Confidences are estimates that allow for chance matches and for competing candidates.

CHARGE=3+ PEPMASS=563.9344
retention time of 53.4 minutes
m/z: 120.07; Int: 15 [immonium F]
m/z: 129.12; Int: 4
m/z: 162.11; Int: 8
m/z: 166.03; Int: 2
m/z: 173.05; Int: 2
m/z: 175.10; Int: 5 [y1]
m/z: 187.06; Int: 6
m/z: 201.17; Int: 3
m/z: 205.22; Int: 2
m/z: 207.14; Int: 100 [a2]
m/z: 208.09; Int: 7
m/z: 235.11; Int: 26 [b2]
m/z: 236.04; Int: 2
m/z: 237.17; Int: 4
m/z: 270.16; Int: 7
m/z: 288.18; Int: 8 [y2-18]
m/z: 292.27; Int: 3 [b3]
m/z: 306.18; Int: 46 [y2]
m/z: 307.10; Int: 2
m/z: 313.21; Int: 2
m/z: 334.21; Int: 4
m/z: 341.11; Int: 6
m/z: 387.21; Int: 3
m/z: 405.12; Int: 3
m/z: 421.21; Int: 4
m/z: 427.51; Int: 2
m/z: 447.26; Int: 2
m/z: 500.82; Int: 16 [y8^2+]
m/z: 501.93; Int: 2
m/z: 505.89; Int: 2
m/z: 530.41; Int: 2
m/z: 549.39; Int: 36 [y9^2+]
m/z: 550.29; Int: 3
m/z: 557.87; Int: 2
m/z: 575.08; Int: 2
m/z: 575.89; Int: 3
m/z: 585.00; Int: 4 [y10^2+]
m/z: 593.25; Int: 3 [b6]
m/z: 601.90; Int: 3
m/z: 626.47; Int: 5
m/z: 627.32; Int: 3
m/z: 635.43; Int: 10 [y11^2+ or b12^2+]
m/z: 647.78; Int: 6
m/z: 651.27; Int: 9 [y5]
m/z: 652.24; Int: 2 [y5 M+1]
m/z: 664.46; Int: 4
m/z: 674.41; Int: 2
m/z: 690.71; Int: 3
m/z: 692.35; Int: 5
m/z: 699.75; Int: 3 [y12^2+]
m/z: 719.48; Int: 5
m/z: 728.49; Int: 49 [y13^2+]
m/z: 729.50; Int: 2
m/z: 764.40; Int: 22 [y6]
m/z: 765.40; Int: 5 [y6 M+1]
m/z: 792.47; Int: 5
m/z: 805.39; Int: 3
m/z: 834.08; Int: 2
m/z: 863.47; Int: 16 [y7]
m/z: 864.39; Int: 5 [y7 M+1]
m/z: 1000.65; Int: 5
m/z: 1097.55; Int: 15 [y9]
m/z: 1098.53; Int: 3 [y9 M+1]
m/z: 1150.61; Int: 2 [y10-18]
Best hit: SFGETAPHVITEDMR - firm
Modified residues: none | Chemical formula: C72H112N20O25S | Error: -0.9 ppm | Cleavages seen: 10 of 14 | Residues whose order the peaks leave open: S1-F2, E4-T5, T11-D13

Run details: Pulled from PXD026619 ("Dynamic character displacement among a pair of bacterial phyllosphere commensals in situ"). Species in the dataset: Rhizobium sp. Leaf68 and Sphingomonas sp. Leaf257. Digestion was done with trypsin. Fragmentation by HCD; spectra measured on Orbitrap Fusion. Fragments were measured at unit resolution, so match them within 0.5 m/z.